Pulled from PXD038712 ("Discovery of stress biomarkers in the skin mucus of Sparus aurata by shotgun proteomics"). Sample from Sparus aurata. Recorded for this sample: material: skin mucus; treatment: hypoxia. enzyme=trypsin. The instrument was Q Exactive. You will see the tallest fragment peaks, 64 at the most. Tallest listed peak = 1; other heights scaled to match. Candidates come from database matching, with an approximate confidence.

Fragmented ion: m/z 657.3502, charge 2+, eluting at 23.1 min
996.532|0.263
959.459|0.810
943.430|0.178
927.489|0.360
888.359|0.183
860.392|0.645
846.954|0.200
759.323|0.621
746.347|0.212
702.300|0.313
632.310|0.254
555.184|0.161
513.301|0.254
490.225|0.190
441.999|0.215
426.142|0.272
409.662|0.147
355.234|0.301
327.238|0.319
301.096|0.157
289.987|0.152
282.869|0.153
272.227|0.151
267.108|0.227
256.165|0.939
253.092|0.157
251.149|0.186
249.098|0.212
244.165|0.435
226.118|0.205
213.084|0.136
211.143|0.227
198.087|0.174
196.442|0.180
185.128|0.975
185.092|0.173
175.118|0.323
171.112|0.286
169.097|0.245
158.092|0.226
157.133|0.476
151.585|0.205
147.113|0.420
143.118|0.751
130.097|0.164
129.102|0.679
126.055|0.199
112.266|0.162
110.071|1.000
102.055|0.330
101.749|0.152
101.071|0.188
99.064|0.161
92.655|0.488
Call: LAAVVNNTANGNR [secure, 99%]
Mods: none; Chemical formula: C53H92N20O19; Calculated mass: 1312.6848 Da; Intensity explained: 32%; Bond coverage: 7 of 12; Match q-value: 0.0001; From protein: Cytoplasmic protein (NCK1, A0A671XUY0); Position in protein: 189-201; Species: Sparus aurata; Order not shown by the fragments: L1-A2, T8-N12
Peaks accounted for:
* 157.13 = a(2)
* 158.09 = y(1)-NH3
* 175.12 = y(1)
* 185.13 = b(2)
* 256.17 = b(3)
* 327.24 = a(4)
* 355.23 = b(4)
* 632.31 = y(6)
* 746.35 = y(7)
* 860.39 = y(8)
* 959.46 = y(9)